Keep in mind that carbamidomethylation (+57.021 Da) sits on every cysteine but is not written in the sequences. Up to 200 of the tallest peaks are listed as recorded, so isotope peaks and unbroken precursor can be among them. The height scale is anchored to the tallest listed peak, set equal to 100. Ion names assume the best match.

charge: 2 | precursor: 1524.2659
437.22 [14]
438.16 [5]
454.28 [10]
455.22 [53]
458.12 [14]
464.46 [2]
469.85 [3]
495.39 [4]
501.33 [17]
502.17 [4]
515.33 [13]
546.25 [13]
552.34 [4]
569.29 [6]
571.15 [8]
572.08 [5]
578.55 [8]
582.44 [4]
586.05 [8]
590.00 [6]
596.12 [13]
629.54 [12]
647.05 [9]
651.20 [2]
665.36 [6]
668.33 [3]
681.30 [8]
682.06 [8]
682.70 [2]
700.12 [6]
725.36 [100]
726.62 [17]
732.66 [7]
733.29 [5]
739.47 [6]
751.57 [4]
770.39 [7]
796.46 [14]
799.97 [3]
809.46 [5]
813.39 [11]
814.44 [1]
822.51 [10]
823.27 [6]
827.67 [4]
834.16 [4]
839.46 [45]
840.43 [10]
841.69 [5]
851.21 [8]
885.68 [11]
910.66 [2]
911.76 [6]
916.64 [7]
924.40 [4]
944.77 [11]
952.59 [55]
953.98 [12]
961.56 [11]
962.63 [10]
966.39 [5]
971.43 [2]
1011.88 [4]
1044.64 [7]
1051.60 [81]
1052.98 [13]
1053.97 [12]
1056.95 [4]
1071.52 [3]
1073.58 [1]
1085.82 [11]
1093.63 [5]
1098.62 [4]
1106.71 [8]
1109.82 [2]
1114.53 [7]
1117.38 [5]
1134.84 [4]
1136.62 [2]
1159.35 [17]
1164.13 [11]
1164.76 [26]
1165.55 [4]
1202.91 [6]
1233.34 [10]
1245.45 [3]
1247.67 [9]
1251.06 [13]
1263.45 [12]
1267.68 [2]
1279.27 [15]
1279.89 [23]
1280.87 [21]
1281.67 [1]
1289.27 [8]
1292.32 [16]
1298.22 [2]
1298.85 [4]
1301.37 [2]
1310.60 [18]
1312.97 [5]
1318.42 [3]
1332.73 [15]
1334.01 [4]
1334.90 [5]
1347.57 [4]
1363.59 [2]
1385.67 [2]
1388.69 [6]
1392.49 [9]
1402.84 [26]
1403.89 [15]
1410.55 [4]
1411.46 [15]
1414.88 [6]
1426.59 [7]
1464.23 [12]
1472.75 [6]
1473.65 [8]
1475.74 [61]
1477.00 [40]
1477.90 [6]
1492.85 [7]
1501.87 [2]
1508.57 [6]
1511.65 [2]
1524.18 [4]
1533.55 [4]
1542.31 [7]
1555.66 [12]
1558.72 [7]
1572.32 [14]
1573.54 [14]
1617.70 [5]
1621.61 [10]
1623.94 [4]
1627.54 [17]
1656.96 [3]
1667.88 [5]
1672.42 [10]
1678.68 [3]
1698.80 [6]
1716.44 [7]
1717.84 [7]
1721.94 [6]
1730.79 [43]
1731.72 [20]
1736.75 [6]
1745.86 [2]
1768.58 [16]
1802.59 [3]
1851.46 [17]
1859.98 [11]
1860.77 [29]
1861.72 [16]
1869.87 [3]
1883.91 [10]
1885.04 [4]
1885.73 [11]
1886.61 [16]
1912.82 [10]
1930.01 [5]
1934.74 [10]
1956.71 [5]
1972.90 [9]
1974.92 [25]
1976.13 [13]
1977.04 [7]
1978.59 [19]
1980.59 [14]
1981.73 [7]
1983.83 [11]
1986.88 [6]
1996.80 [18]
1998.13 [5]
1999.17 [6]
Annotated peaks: 458.12 y4, 515.33 y5 +G, 725.36 y7 +PL, 839.46 y8 +N, 952.59 y9 +L, 1051.60 y10 +V, 1164.76 y11 +I, 1279.89 y12 +D, 1475.74 y14 +PV, 1730.79 y17 +N[Ammonia-loss]GT, 1859.98 y18 +E, 1974.92 y19 +D, 682.06 b6, 813.39 b7 +M, 1073.58 b9 +PY, 1768.58 b16, 1883.91 b17 +D, 1996.80 b18 +I, 665.36 b6-NH3, 796.46 b7-NH3, 1555.66 b14-NH3, 814.44 b7+i, 840.43 y8+i, 1280.87 y12+i, 1731.72 y17+i, 1885.04 b17+i
Call: INPIEDMPYDEN[Ammonia-loss]GTPVDIVLNPLGVPSR
Est. probability: 70%
Neutral mass: 3046.517 Da

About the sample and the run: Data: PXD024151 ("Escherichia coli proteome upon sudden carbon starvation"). Source organism: Escherichia coli. Sample conditions: material: cells. Cleavage enzyme: trypsin. These are CID spectra acquired on LTQ Orbitrap Elite. MS2 resolution: low (0.5 m/z tolerance).